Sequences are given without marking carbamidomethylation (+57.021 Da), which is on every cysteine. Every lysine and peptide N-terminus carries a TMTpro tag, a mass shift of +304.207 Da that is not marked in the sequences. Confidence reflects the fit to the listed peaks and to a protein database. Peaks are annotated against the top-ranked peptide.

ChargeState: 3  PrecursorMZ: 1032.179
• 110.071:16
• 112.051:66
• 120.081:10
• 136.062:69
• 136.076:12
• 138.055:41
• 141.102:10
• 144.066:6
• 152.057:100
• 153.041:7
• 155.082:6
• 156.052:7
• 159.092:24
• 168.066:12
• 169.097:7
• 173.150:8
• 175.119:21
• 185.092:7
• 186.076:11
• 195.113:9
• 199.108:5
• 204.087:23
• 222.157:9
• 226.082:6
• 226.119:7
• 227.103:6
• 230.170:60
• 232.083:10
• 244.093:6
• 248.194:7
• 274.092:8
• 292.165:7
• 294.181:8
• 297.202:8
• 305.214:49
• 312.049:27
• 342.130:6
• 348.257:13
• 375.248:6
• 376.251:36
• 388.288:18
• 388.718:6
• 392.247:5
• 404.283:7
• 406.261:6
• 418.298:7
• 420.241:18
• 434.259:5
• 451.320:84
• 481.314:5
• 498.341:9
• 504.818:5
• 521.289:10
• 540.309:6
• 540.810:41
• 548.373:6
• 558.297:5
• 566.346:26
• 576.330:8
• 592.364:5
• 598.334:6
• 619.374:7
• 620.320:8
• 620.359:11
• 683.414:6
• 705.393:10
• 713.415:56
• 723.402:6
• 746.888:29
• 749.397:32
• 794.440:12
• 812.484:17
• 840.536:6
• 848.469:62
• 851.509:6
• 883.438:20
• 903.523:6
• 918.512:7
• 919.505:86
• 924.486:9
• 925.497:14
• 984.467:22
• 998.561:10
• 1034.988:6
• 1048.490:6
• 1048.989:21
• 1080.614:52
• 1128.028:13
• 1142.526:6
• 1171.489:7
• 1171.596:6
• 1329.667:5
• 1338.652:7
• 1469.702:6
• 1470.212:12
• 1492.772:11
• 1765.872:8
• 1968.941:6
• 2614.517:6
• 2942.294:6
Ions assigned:
y1	451.320
y2	566.346
y3	713.415
y4	812.484
y5	998.561
y8	1329.667
b1	376.251
b8	1080.614
b8++	540.810
b9++	576.330
b12	1492.772
b12++	746.888
b15	1765.872
b15++	883.438
b17++	984.467
b18++	1048.989
b4-NH3	683.414
b6-NH3	851.509
a1	348.257
PED internal	342.130
imm F	120.081
imm W	159.092
intact tag	305.214
ID: APARPAPDAPEDTGDSDEWVFDK, probability 0.99
Mods: only the fixed ones; Molecular formula: C124[13C]14H206N30[15N]4O46; Theoretical neutral mass: 3093.5177 Da; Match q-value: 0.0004; Protein: Myosin-binding protein C, cardiac-type (MYBPC3, Q14896); Protein's organism: Homo sapiens; Observed mass: 3093.515 Da; Residues the ladder does not order: P2-D8, P10-D12, T13-D15, S16-D17

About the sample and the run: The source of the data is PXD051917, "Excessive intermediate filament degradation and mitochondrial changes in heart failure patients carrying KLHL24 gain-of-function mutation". Derived from Homo sapiens. Proteolysis: trypsin. Spectra from Orbitrap Exploris 480, fragmentation method HCD.